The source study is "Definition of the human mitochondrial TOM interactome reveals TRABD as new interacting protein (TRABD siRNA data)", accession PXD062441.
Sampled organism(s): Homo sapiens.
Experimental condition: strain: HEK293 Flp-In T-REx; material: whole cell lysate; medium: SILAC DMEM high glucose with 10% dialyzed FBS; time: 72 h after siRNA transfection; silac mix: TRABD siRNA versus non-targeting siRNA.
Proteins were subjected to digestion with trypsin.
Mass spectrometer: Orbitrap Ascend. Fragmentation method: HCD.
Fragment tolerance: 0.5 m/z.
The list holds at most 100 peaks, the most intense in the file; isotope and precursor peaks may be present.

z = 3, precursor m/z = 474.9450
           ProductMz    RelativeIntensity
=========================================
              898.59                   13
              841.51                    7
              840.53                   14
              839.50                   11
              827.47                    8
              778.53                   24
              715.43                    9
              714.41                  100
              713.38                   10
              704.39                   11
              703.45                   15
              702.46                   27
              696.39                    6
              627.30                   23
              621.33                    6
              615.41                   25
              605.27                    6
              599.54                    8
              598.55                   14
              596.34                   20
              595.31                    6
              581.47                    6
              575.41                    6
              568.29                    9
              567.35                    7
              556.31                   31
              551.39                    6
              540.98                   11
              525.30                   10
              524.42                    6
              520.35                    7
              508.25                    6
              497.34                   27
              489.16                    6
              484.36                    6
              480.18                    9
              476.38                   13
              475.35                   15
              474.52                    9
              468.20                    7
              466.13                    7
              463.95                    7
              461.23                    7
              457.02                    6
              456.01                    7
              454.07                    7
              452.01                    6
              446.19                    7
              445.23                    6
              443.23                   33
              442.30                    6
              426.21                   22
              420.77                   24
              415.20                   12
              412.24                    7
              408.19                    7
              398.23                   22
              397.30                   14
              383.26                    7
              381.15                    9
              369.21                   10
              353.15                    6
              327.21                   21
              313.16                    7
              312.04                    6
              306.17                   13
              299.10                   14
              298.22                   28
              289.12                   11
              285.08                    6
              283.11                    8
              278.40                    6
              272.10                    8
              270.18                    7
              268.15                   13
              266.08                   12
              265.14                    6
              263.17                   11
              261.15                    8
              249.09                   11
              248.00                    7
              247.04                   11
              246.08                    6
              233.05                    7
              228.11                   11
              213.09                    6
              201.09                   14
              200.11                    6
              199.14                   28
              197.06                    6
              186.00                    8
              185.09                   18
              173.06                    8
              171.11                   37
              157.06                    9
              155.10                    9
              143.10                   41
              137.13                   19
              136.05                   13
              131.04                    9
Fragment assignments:
y1 +K(+8.01): 155.10
y2 +Q: 283.11
y3 +C(+57.02): 443.23
y4 +L: 556.31
y5 +A: 627.30
y6 +S: 714.41
y7 +I: 827.47
y8 +A: 898.59
b2 +VV: 199.14
b3 +V: 298.22
b4 +V: 397.30
b5 +Q: 525.30
b6 +A: 596.34
y1-18: 137.13
y2-18: 265.14
y3-17: 426.21
y6-18: 696.39
b8-18: 778.53
a2: 171.11
a3: 270.18
a5: 497.34
y6 isotope: 715.43
Possible peptides: {"VVVVQAISALC(+57.02)QK(+8.01)": 0.99}
Modifications: carbamidomethylation on C11 and a heavy SILAC label on K13; Elemental formula: C56[13C]6H111N15[15N]2O18S; Monoisotopic mass: 1421.8156 Da; Precursor error: -1.7 ppm; Explained intensity: 38%; Backbone bonds with an ion: 11 of 12; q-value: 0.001; Residues the ladder does not order: none